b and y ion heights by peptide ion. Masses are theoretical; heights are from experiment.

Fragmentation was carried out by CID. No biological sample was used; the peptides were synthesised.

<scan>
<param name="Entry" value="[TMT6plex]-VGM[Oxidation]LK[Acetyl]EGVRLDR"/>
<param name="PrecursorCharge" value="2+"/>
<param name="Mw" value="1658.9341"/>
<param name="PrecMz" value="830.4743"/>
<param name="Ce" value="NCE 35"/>
<mz>329.239 386.260 403.230 473.267 533.295 559.331 629.363 646.380 666.359 685.905 715.421 743.418 816.485 945.528 1014.569 1101.618 1257.719 1485.830</mz>
<h>30 20 20 10 10 10 20 10 10 20 110 999 10 160 20 20 20 460</h>
<ann>"b1" "b2" "y3" "b6++" "b3" "y4" "b9++" "b4" "y11++" "b10++" "y6" "b11++" "b5" "b6" "y8" "b8" "b9" "b11"</ann>
</scan>

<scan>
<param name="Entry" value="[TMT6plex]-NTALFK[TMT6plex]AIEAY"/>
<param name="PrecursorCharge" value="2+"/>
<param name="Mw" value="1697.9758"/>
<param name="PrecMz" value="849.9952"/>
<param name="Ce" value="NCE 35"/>
<mz>344.213 445.261 516.298 535.808 567.358 602.876 627.868 629.382 659.418 678.392 723.940 759.458 776.450 923.540 1070.608 1133.708 1183.692 1204.745 1254.729 1317.829 1355.777</mz>
<h>50 30 50 20 180 350 10 100 420 10 999 619 60 60 90 20 50 10 40 20 50</h>
<ann>"b1" "b2" "b3" "y7++" "b6++" "b7++" "y9++" "b4" "b8++" "y10++" "b9++" "b10++" "b5" "y6" "y7" "b6" "y8" "b7" "y9" "b8" "y10"</ann>
</scan>

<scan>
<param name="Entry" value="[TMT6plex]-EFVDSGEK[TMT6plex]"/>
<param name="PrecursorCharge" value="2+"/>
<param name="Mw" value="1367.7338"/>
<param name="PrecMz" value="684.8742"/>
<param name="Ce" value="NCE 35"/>
<mz>359.213 376.276 505.318 506.281 562.340 605.350 649.372 720.377 764.399 807.409 863.467 864.430 993.473 1010.536</mz>
<h>210 210 40 180 80 220 999 979 240 60 140 80 150 230</h>
<ann>"b1" "y1" "y2" "b2" "y3" "b3" "y4" "b4" "y5" "b5" "y6" "b6" "b7" "y7"</ann>
</scan>

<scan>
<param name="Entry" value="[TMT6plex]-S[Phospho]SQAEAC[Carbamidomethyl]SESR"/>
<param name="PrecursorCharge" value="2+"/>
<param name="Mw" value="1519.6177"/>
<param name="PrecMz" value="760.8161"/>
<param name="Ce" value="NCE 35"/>
<mz>262.151 355.150 391.194 397.169 419.672 478.226 484.201 562.735 612.259 638.256 683.296 709.293 812.339 838.336 883.376 909.373 1037.432 1043.407 1124.464 1130.439 1259.481 1346.513</mz>
<h>609 20 100 370 40 300 110 30 360 270 689 999 689 659 260 529 230 150 779 10 320 40</h>
<ann>"y2" "y6++" "y3" "b1" "y7++" "y4" "b2" "y10++" "b3" "y5" "b4" "y6" "b5" "y7" "b6" "y8" "y9" "b7" "y10" "b8" "b9" "b10"</ann>
</scan>

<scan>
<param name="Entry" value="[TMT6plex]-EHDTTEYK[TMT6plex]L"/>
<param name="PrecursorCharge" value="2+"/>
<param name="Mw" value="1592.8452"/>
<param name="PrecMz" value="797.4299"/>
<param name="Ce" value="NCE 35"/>
<mz>359.213 407.201 441.760 471.722 489.360 492.284 496.272 549.798 553.254 611.299 618.327 652.423 712.346 731.883 781.466 813.394 882.513 942.437 983.561 1098.588 1105.500 1235.647</mz>
<h>170 10 30 30 130 100 100 60 40 999 130 380 100 719 260 30 140 240 929 180 110 240</h>
<ann>"b1" "b5++" "y5++" "b6++" "y2" "y6++" "b2" "y7++" "b7++" "b3" "y8++" "y3" "b4" "b8++" "y4" "b5" "y5" "b6" "y6" "y7" "b7" "y8"</ann>
</scan>

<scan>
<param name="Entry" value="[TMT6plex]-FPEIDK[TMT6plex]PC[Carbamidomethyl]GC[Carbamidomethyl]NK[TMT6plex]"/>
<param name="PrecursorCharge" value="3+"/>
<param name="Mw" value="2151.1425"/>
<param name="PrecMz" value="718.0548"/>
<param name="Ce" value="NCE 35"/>
<mz>376.276 377.239 482.731 490.319 594.855 603.334 643.381 650.349 661.360 707.371 775.415 831.445 839.936 867.401 888.463 888.944 964.454</mz>
<h>30 150 30 10 130 50 20 10 999 20 60 340 10 20 340 380 120</h>
<ann>"y1" "b1" "y6++" "y2" "b6++" "b3" "b7++" "y3" "y7++" "y4" "y9++" "b5" "y10++" "y5" "y11++" "b11++" "y6"</ann>
</scan>

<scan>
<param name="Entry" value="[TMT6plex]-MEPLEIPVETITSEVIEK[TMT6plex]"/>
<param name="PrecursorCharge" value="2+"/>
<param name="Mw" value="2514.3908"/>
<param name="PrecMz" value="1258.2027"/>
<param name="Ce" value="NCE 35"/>
<mz>361.211 376.276 490.253 505.318 587.306 618.402 700.390 717.471 829.433 846.513 933.545 942.517 1013.580 1034.593 1039.570 1138.638 1147.677 1248.725 1267.681 1368.728 1377.767 1476.836 1481.812 1573.889 1582.860 1669.892 1686.973 1798.935 1816.015 1898.003</mz>
<h>30 40 330 80 50 90 140 80 919 40 80 689 10 140 20 50 60 40 30 30 70 20 30 999 20 20 180 40 40 40</h>
<ann>"b1" "y1" "b2" "y2" "b3" "y3" "b4" "y4" "b5" "y5" "y6" "b6" "y16++" "y7" "b7" "b8" "y8" "y9" "b9" "b10" "y10" "y11" "b11" "y12" "b12" "b13" "y13" "b14" "y14" "b15"</ann>
</scan>

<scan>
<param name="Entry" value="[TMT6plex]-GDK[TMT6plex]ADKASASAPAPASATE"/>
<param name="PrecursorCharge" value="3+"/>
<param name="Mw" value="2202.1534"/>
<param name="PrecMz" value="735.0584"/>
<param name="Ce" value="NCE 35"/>
<mz>249.108 537.321 572.840 575.267 616.356 629.817 646.304 651.875 695.391 722.849 743.357 779.435 814.954 863.480 898.999 901.426 942.515 978.034 1028.557</mz>
<h>20 20 20 210 30 10 270 140 110 80 40 20 999 10 240 20 120 310 10</h>
<ann>"y2" "b6++" "b7++" "y6" "b8++" "y14++" "y7" "b9++" "b10++" "y16++" "y8" "b12++" "b13++" "b14++" "b15++" "y10" "b16++" "b17++" "b18++"</ann>
</scan>

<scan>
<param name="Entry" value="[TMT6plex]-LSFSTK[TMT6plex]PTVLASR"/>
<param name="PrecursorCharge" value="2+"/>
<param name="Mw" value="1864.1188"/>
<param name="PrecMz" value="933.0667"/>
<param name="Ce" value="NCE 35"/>
<mz>333.188 343.254 430.286 446.272 545.341 550.853 561.850 577.355 601.377 644.893 646.388 660.900 664.387 710.434 718.427 743.441 761.943 765.434 766.976 802.495 846.011 1100.699 1122.692 1201.747 1219.745 1288.779 1320.793 1419.861 1435.847 1522.879 1532.945 1603.982 1691.014</mz>
<h>50 210 290 80 50 40 90 200 50 140 80 120 150 310 240 999 509 140 500 480 360 210 559 270 20 559 90 150 300 799 70 60 280</h>
<ann>"y3" "b1" "b2" "y4" "y5" "y8++" "b6++" "b3" "y9++" "y10++" "y6" "b8++" "b4" "b9++" "y11++" "y7" "y12++" "b5" "b10++" "b11++" "b12++" "y8" "b6" "y9" "b7" "y10" "b8" "b9" "y11" "y12" "b10" "b11" "b12"</ann>
</scan>

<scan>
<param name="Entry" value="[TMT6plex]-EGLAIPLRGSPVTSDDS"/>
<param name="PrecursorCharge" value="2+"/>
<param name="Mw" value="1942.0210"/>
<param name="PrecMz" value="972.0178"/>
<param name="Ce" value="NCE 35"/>
<mz>359.213 416.234 524.183 529.318 540.342 568.853 600.355 612.369 615.802 660.896 672.344 707.862 710.430 713.440 720.305 760.954 764.404 792.915 804.470 807.337 810.492 861.983 864.358 919.497 923.576 1020.459 1079.677 1136.699 1223.731 1230.596 1343.680 1414.717 1419.852 1527.801 1584.823</mz>
<h>50 50 10 120 20 10 260 30 20 20 30 20 80 310 70 50 20 20 60 30 30 599 50 999 240 20 30 20 60 230 50 50 20 10 50</h>
<ann>"b1" "b2" "y5" "b3" "b8++" "b9++" "b4" "b10++" "y12++" "b11++" "y13++" "y14++" "b12++" "b5" "y7" "b13++" "y15++" "y16++" "b14++" "y8" "b6" "b15++" "y9" "b16++" "b7" "y10" "b8" "b9" "b10" "y12" "y13" "y14" "b12" "y15" "y16"</ann>
</scan>

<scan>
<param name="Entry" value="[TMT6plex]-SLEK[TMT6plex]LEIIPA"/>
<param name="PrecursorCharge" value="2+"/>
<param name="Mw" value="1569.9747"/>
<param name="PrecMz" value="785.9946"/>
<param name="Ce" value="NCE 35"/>
<mz>515.339 559.329 579.860 636.402 655.403 692.944 741.471 1271.797 1384.882</mz>
<h>10 10 70 240 20 999 30 20 30</h>
<ann>"b5++" "b3" "b6++" "b7++" "y6" "b8++" "b9++" "b7" "b8"</ann>
</scan>